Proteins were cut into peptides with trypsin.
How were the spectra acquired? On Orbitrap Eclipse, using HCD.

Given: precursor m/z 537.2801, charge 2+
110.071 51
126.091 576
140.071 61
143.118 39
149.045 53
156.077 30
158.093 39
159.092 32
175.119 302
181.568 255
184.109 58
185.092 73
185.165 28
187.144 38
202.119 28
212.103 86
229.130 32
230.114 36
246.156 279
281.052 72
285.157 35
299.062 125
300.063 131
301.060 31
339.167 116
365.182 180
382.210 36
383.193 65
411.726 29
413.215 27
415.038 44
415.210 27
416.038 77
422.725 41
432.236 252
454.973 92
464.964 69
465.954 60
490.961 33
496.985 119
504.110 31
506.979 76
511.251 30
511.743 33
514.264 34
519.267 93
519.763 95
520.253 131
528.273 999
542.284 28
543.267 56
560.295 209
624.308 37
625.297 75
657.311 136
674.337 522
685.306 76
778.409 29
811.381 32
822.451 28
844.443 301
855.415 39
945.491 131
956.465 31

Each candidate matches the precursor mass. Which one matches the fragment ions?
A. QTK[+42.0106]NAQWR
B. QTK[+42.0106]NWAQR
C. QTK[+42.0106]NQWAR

C, i.e. QTK[+42.0106]NQWAR.

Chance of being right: 0.99
Annotated peaks: 126.091 [imm K(ac)-17] | 143.118 [imm K(ac)] | 158.093 [y1-17] | 159.092 [imm W] | 175.119 [y1] | 202.119 [a2] | 212.103 [b2-18] | 229.130 [y2-17] | 230.114 [b2] | 246.156 [y2] | 285.157 [int K[+42.0106]N] | 382.210 [b3-18] | 383.193 [b3-17] | 413.215 [int K[+42.0106]NQ] | 415.210 [y3-17] | 422.725 [y6^2] | 432.236 [y3] | 514.264 [b4] | 528.273 [prec-18^2] | 542.284 [y4-18] | 543.267 [y4-17] | 560.295 [y4] | 624.308 [b5-18] | 625.297 [b5-17] | 657.311 [y5-17] | 674.337 [y5] | 811.381 [b6-17] | 844.443 [y6] | 945.491 [y7]